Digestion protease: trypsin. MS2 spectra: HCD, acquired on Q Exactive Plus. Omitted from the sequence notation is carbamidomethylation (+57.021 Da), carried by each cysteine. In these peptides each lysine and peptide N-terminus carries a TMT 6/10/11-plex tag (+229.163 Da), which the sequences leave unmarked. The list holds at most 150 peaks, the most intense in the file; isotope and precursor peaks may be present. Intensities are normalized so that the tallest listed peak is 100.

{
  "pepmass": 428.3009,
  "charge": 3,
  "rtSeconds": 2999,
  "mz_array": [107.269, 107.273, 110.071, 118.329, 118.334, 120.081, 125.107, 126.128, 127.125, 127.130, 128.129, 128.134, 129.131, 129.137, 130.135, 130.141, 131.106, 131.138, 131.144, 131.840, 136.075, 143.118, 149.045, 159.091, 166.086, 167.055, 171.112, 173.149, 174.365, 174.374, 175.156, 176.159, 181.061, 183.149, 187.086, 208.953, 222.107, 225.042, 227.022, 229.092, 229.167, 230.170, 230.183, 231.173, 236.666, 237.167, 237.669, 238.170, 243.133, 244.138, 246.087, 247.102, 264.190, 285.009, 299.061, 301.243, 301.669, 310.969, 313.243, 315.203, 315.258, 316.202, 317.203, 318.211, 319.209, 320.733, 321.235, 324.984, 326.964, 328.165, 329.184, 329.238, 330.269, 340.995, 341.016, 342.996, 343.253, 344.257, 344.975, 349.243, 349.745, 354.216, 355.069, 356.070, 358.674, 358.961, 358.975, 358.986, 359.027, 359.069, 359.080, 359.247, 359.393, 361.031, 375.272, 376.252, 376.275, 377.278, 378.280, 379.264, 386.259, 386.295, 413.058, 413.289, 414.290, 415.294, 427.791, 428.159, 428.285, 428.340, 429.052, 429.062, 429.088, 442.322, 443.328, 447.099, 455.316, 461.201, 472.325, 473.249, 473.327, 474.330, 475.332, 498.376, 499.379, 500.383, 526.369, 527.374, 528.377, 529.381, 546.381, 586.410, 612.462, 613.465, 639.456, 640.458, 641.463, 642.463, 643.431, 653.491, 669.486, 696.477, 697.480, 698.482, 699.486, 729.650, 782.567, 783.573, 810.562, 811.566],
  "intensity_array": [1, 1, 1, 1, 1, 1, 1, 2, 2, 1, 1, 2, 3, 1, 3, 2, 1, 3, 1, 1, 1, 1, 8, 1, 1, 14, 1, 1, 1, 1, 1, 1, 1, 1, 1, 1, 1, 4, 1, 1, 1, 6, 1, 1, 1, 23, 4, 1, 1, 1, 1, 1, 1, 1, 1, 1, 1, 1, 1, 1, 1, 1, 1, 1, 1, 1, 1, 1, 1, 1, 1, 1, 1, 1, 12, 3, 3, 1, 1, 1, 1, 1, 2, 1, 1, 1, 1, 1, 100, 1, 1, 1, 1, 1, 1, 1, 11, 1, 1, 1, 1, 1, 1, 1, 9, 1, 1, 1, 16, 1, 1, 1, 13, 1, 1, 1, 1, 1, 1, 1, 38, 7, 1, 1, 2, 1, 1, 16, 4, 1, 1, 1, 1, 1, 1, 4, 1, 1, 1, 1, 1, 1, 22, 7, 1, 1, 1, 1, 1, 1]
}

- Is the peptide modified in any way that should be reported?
  Modifications to report: none.

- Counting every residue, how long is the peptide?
  8 residues in total.

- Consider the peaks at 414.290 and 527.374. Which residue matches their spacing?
  The residue mass of leucine or isoleucine (L/I) is 113.084, which matches the gap of 113.084.

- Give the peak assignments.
  y1 +K 376.275
y2 +P 473.327
y2^2 237.167
y3 +I 586.410
y4 +G 643.431
b1 +I 343.253
b2 +A 414.290
b3 +I 527.374
b4 +I 640.458
b5 +G 697.480
b6 +I 810.562
y1-17 359.247
y2-18 455.316
a1 315.258
a2 386.295
a3 499.379
a4 612.462
a5 669.486
a6 782.567
internal IG-28 143.118
internal IG 171.112
intact tag 230.170
tag reporter 126.128
tag reporter 127.125
tag reporter 127.130
tag reporter 128.129
tag reporter 128.134
tag reporter 129.131
tag reporter 129.137
tag reporter 130.135
tag reporter 130.141
tag reporter 131.138
tag reporter 131.144
intact tag isotope 231.173
y2^2 isotope 237.669
y2^2 2nd isotope 238.170
b1 isotope 344.257
y1 isotope 377.278
y1 2nd isotope 378.280
b2 isotope 415.294
y2 isotope 474.330
y2 2nd isotope 475.332
a3 isotope 500.383
b3 isotope 528.377
b3 2nd isotope 529.381
a4 isotope 613.465
b4 isotope 641.463
b4 2nd isotope 642.463
b5 isotope 698.482
b5 2nd isotope 699.486
a6 isotope 783.573
b6 isotope 811.566

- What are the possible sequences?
  - IAIIGIPK: very high

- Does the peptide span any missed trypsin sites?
  No, none.

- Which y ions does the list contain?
  y1, y2, y3 and y4.

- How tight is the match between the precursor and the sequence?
  theoretical_mz=428.3003; error=+1.5 ppm.